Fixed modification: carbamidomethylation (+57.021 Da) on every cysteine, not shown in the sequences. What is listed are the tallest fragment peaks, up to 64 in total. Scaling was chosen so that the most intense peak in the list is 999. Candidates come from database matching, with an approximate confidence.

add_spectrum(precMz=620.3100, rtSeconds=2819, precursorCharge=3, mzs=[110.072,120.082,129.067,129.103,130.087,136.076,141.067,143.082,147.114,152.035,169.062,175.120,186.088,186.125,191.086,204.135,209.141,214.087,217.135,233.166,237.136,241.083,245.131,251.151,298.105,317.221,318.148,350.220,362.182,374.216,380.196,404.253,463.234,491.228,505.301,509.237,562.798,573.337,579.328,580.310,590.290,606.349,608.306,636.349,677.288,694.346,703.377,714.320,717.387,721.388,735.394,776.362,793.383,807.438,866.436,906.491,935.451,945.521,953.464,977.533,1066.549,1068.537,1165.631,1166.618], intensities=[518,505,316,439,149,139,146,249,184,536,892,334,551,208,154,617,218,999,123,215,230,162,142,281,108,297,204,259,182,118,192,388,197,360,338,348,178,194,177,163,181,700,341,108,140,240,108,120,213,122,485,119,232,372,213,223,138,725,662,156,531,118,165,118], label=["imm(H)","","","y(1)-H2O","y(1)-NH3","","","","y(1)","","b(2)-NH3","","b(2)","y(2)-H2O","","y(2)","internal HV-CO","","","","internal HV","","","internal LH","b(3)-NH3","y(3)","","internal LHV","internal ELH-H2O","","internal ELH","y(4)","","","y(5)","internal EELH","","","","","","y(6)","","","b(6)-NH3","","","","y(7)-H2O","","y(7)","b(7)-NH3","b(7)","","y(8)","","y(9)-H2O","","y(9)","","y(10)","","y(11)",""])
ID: GQEELHVISMETTSIGK (90%)
PTMs: none
Chemical formula: C78H131N21O29S
Calculated monoisotopic mass: 1857.9142 Da
Precursor error: -3.3 ppm
Share of listed intensity explained: 54%
Cleavages seen: 12 of 16
Protein match: Protein-glutamine gamma-glutamyltransferase 4 (TGM4, P49221)
Location: 403-419
Neutral mass: 1857.908 Da
Residues whose order the peaks leave open: G1-Q2, E3-H6

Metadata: Sample organism: Homo sapiens. Fragmentation = HCD.